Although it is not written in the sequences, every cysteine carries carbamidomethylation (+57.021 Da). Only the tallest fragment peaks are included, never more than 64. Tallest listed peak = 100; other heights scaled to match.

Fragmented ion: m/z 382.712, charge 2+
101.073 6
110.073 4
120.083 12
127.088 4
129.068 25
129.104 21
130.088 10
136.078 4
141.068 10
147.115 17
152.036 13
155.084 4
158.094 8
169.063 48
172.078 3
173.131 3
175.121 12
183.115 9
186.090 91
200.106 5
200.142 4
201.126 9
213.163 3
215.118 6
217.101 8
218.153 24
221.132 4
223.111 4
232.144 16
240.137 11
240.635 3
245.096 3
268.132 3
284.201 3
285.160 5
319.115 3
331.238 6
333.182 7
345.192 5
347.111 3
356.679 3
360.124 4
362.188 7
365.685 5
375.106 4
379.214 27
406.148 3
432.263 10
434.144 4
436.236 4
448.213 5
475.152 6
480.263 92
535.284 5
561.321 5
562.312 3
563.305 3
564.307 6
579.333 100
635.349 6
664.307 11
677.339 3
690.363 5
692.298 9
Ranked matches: {"GQVTFGR": "very strong"}
Modifications: none
Calculated mass: 763.3977 Da
Intensity explained: 61%
Bonds covered: 5 of 6
Order not shown by the fragments: G1-Q2
Peak identities: 101.07 = Imm-Q; 120.08 = Imm-F; 158.09 = a2; 169.06 = b2-NH3; 173.13 = int VT-CO; 175.12 = y1; 183.12 = int VT-H2O; 186.09 = b2; 201.13 = int VT; 215.12 = y2-NH3; 232.14 = y2; 240.64 = y4++; 268.13 = b3-NH3; 285.16 = b3; 345.19 = y6-H2O++; 362.19 = y3-NH3; 379.21 = y3; 480.26 = y4; 561.32 = y5-H2O; 579.33 = y5; 690.36 = y6-NH3

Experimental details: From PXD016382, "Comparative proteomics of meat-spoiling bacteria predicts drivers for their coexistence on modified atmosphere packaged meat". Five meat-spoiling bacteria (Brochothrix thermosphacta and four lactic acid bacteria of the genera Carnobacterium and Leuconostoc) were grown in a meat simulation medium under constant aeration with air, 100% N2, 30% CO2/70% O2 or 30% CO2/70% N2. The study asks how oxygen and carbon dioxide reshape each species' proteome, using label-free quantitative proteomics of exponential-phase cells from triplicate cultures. Sample details: material: bacterial cells; medium: meat simulation medium; time: exponential growth phase. Peptides were generated by digestion with trypsin. Spectra from Q Exactive HF-X, fragmentation method HCD.